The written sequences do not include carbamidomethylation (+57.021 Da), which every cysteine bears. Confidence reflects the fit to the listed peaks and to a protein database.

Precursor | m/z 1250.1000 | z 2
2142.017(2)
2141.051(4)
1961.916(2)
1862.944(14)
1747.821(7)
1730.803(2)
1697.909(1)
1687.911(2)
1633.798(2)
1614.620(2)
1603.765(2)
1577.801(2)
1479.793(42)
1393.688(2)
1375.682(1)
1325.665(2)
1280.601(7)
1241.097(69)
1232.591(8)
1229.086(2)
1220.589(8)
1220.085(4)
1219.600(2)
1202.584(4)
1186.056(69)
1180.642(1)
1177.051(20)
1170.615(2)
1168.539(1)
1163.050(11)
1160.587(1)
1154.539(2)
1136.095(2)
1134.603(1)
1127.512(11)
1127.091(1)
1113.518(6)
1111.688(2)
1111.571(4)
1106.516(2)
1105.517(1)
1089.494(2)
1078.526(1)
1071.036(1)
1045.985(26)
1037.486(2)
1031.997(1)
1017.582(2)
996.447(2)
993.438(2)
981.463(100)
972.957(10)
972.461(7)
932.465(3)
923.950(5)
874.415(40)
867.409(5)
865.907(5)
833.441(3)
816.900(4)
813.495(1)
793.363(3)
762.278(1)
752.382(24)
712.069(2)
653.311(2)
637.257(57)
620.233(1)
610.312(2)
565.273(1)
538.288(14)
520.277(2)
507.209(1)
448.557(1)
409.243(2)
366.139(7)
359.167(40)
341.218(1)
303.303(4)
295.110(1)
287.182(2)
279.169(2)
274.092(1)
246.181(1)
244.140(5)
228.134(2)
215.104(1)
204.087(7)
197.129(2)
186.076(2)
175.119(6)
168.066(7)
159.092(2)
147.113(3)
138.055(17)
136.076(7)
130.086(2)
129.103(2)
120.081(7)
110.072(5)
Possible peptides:
1. RSDYDREALLGVQEDVDEYVK - 0.99
PTMs: none
Formula: C107H167N29O40
Monoisotopic mass: 2498.1925 Da
Bond coverage: 17 of 20
Protein's organism: Homo sapiens
Neutral mass: 2498.185 Da
Residues whose order the peaks leave open: R1-S2, Y4-D5, G11-V12
Fragment annotation: 147.113 is y1; 246.181 is y2; 409.243 is y3; 538.288 is y4; 653.311 is y5; 752.382 is y6; 867.409 is y7; 996.447 is y8; 1280.601 is y11; 1393.688 is y12; 1577.801 is y14; 1862.944 is y16; 2141.051 is y18; 1071.036 is y18++; 244.140 is b2; 359.167 is b3; 637.257 is b5; 793.363 is b6; 993.438 is b8; 1106.516 is b9; 1219.600 is b10; 610.312 is b10++; 1375.682 is b12; 816.900 is b14++; 1747.821 is b15; 874.415 is b15++; 923.950 is b16++; 1961.916 is b17; 981.463 is b17++; 1045.985 is b18++; 1127.512 is b19++; 1177.051 is b20++; 129.103 is y1-H2O; 130.086 is y1-NH3; 520.277 is y4-H2O; 1163.050 is y20-H2O++; 620.233 is b5-NH3; 1089.494 is b9-NH3; 1202.584 is b10-NH3; 1730.803 is b15-NH3; 865.907 is b15-NH3++; 972.461 is b17-H2O++; 972.957 is b17-NH3++; 1168.539 is b20-NH3++; 1078.526 is a9; 1241.097 is prec-H2O++; 215.104 is int. DV; 228.134 is int. VQ; 507.209 is int. VDEY; 136.076 is Imm-Y

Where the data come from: In terms of species, the sample is from Homo sapiens. Experimental condition: strain: HEK293; material: cells; extract: total proteome; method: SILAC labelling; fraction: 10. For digestion, trypsin was used. Fragmentation: HCD.